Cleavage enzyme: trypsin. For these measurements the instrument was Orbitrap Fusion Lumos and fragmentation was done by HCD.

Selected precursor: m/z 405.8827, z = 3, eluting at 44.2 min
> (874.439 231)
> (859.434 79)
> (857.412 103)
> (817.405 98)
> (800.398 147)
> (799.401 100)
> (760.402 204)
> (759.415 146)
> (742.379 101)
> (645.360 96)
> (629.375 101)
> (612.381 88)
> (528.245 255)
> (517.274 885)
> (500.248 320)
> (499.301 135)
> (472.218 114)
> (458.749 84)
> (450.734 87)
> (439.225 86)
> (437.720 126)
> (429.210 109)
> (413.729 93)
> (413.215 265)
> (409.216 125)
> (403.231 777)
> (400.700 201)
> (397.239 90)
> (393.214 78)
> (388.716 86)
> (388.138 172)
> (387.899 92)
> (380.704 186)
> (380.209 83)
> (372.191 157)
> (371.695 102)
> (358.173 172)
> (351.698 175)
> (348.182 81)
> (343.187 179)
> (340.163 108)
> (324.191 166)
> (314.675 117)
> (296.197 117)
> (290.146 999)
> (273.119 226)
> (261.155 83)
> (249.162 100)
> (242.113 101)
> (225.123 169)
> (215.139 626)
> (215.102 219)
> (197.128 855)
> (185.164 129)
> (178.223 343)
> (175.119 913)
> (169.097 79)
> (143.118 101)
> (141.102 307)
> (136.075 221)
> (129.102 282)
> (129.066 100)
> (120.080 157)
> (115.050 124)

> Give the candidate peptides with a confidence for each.
ELVDK(gg)NIDR
Posterior probability: 99%

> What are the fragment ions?
| m/z | ion |
|---|---|
| 175.119 | y1 |
| 215.102 | internal VD |
| 215.139 | a2 |
| 225.123 | b2-H2O |
| 273.119 | y2-NH3 |
| 290.146 | y2 |
| 324.191 | b3-H2O |
| 358.173 | internal DK(gg) |
| 371.695 | y5-NH3++ |
| 380.209 | y5++ |
| 403.231 | y3 |
| 429.210 | y6-NH3++ |
| 437.720 | y6++ |
| 472.218 | internal DK(gg)N |
| 500.248 | y4-NH3 |
| 517.274 | y4 |
| 742.379 | y5-NH3 |
| 759.415 | y5 |
| 857.412 | y6-NH3 |
| 874.439 | y6 |